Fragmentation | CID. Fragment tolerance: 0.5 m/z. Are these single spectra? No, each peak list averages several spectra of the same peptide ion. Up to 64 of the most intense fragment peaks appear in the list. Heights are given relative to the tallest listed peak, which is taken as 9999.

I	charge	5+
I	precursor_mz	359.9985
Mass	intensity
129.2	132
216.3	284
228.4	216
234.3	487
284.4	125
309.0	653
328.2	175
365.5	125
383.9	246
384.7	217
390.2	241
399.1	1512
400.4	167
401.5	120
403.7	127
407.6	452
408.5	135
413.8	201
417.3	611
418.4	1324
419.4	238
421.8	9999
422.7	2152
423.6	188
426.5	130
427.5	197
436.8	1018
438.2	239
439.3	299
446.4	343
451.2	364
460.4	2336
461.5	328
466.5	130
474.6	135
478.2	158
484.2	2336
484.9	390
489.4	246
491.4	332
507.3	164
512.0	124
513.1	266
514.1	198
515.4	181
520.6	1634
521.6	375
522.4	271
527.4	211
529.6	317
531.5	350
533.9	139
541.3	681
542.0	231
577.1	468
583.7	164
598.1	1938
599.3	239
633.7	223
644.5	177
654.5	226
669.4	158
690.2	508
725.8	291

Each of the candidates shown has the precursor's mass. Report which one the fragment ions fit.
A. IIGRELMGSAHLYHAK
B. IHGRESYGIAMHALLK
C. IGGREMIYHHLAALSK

The answer is C.

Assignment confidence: 0.99
Matched peaks: {"399.1": "b10+++", "418.4": "y4", "419.4": "y4 M+1", "436.8": "b11+++", "460.4": "b12+++ or b8++", "484.2": "b13+++", "489.4": "y5", "520.6": "y9++ or b9-H2O++", "598.1": "b10++", "654.5": "b11++"}